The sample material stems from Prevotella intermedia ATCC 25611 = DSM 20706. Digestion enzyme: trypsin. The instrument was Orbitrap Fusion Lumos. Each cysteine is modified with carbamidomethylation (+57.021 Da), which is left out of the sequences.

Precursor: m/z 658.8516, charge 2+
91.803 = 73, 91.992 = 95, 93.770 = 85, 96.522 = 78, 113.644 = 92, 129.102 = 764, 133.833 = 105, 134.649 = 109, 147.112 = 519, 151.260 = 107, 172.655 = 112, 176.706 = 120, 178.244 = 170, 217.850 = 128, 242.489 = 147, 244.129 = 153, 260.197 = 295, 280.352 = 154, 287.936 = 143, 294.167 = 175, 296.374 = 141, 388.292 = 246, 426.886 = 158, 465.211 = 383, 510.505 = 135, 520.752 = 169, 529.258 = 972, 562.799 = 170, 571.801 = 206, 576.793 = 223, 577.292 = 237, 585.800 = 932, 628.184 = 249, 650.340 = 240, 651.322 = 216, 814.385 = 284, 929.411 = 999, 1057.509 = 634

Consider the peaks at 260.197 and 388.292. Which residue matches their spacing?
A difference of 128.095 is observed; it matches lysine (K), residue mass 128.095.

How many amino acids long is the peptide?
The peptide has 10 residues.

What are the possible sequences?
HREEVYDKIK - very strong, 99%

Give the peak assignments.
147.112 y1; 260.197 y2; 388.292 y3; 294.167 b2; 651.322 b5; 814.385 b6; 929.411 b7; 465.211 b7^2+; 1057.509 b8; 529.258 b8^2+; 585.800 b9^2+; 129.102 y1-18; 576.793 b9-18^2+; 577.292 b9-17^2+; 650.340 p-17^2+; 244.129 internal DK